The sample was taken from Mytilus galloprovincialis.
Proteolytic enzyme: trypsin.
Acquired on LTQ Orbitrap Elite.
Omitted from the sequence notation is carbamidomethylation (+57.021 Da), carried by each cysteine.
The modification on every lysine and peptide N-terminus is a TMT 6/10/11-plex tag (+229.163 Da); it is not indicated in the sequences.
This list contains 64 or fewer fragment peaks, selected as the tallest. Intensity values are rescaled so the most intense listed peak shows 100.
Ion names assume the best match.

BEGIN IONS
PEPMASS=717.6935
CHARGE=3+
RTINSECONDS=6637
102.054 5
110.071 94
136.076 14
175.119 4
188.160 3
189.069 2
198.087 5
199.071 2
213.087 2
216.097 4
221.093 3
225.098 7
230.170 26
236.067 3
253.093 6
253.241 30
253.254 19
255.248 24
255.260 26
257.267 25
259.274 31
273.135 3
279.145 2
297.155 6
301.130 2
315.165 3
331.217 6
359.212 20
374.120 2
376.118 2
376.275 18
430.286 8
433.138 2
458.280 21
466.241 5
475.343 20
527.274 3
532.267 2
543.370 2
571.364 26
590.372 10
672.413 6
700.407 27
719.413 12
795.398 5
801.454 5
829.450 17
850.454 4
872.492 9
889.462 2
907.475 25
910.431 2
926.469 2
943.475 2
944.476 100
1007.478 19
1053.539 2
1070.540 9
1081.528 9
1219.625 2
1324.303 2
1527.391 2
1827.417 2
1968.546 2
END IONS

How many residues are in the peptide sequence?
Residues: 14.

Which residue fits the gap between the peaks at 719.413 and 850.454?
The residue mass of methionine (M) is 131.040, which matches the gap of 131.041.

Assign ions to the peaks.
376.28 [y1+ +K], 475.34 [y2+ +V], 590.37 [y3+ +D], 719.41 [y4+ +E], 850.45 [y5+ +M], 907.48 [y6+ +G], 1070.54 [y7+ +Y], 359.21 [b1+ +E], 458.28 [b2+ +V], 571.36 [b3+ +L], 700.41 [b4+ +E], 829.45 [b5+ +E], 944.48 [b6+ +D], 1081.53 [b7+ +H], 889.46 [y6-H2O+], 926.47 [b6-H2O+], 532.27 [b7-H2O++], 331.22 [a1+], 430.29 [a2+], 543.37 [a3+], 672.41 [a4+], 801.45 [a5+], 1053.54 [a7+], 189.07 [GM internal], 221.09 [YG internal], 225.10 [DH-CO internal], 253.09 [DH internal], 273.14 [HY-CO internal], 301.13 [HY internal], 374.12 [EED internal], 376.12 [MED internal], 433.14 [GMED internal], 102.05 [E immonium], 110.07 [H immonium], 136.08 [Y immonium], 230.17 [cleaved tag]

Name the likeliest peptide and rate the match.
EVLEEDHYGMEDVK
ID confidence: 0.99

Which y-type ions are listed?
y1, y2, y3, y4, y5, y6 and y7.

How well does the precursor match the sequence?
The calculated m/z is 717.6942, so the error is -1.0 ppm.